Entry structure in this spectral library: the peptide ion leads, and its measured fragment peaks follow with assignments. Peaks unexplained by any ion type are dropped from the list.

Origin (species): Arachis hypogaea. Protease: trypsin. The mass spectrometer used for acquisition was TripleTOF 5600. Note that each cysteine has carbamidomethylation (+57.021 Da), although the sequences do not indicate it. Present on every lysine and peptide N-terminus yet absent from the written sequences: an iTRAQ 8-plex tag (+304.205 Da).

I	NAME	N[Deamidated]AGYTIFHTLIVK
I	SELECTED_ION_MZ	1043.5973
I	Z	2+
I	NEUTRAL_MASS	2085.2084
# Product m/z  Abundance  Annotation
305.2114  49.7  intact tag
420.2418  100.0  b1+
451.3096  96.9  y1+
550.3875  46.7  y2+
711.3548  58.0  b4+
776.5395  22.8  y4+
877.5996  23.3  y5+
925.5125  35.1  b6+
1034.6001  29.2  precursor-H2O++
1072.5582  40.8  b7+
1209.6266  23.4  b8+
1423.7550  26.2  b10+
$$$$
Confidence in the match: 99%

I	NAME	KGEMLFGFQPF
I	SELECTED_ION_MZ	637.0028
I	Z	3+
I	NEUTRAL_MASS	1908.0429
# Product m/z  Abundance  Annotation
166.0883  15.0  y1+
263.1351  100.0  y2+
264.1425  12.4  y2+ isotope
305.2078  15.0  intact tag
462.2896  28.2  b3++
519.3167  12.2  b4-NH3++
527.8168  26.4  b4++
649.3678  12.2  b6-NH3++
686.4017  38.1  b7++
737.4967  17.4  b1+
823.9756  17.9  b9++
855.4359  10.4  y7+
1054.5889  43.2  b4+
1167.6947  43.2  b5+
1314.7697  24.8  b6+
1518.8407  22.8  b8+
1618.9214  13.6  a9+
1646.8969  28.0  b9+
$$$$
Confidence in the match: 99%